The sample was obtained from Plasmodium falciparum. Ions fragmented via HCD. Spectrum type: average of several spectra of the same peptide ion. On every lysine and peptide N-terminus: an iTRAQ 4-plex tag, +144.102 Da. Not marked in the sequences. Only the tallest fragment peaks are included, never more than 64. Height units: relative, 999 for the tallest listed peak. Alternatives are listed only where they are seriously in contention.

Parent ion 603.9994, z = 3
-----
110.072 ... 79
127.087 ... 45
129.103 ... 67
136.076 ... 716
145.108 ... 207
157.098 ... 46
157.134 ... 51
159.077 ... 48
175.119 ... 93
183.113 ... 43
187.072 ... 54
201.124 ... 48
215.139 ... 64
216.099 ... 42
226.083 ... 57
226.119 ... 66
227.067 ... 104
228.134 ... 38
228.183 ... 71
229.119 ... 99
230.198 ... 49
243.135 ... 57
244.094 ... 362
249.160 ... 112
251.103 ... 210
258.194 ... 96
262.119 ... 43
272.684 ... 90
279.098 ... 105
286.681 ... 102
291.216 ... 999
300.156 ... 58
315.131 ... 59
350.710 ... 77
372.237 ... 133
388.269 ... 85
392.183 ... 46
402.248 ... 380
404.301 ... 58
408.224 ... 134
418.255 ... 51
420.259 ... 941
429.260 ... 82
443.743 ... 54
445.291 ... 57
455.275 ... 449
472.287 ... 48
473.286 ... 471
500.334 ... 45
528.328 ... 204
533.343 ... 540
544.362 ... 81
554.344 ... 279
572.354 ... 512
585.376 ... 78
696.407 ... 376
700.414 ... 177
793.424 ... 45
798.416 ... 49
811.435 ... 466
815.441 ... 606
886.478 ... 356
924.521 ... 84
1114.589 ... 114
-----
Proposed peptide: INTVQDAIDYIEK, 99%
Molecular formula: C75[13C]6H132N18[15N]2O26
Monoisotopic mass: 1808.9764 Da
Share of listed intensity explained: 83%
Order not shown by the fragments: none
Fragment ions:
136.076,immonium Y
145.108,intact tag
159.077,internal-DA-CO
183.113,internal-TV-H2O
187.072,internal-DA
201.124,internal-TV
215.139,internal-IE-CO
216.099,internal-NT
228.134,internal-VQ
229.119,internal-ID
230.198,a(1)
243.135,internal-IE
244.094,internal-QD
251.103,internal-DY-CO
258.194,b(1)
279.098,internal-DY
291.216,y(1)
300.156,internal-DAI
315.131,internal-QDA
372.237,b(2)
392.183,internal-IDY
402.248,y(2)-H2O
420.259,y(2)
445.291,a(3)
455.275,b(3)-H2O
473.286,b(3)
533.343,y(3)
544.362,a(4)
554.344,b(4)-H2O
572.354,b(4)
696.407,y(4)
700.414,b(5)
793.424,y(5)-H2O
798.416,b(6)-NH3
811.435,y(5)
815.441,b(6)
886.478,b(7)
924.521,y(6)
1114.589,b(9)